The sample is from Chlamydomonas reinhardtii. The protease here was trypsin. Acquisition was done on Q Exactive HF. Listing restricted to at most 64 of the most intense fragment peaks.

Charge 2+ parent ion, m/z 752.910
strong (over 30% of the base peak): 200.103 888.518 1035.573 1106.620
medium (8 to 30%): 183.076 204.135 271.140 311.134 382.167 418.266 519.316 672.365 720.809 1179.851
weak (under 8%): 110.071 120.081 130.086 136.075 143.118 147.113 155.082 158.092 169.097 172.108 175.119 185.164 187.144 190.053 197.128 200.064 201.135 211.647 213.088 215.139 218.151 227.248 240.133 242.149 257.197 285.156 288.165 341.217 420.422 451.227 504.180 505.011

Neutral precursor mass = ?
The value is 1503.805 Da, the product of (m/z − 1.00728) and 2.

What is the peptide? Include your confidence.
AQAQAFANALTTIGK
Probability: 99%

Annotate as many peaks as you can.
120.081 immonium F, 130.086 y1-NH3, 147.113 y1, 172.108 a2, 183.076 b2-NH3, 187.144 internal-LT-CO, 197.128 internal-LT-H2O, 200.103 b2, 204.135 y2, 215.139 internal-LT, 271.140 b3, 382.167 b4-NH3, 418.266 y4, 519.316 y5, 888.518 y9, 1035.573 y10, 1106.620 y11

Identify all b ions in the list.
b2 and b3.

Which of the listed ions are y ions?
y1, y2, y4, y5, y9, y10 and y11.

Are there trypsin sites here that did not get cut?
No missed cleavages.

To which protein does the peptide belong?
Large ribosomal subunit protein bL9c (CHLRE_12g556050v5, A0A2K3D5T7), residues 99 to 113.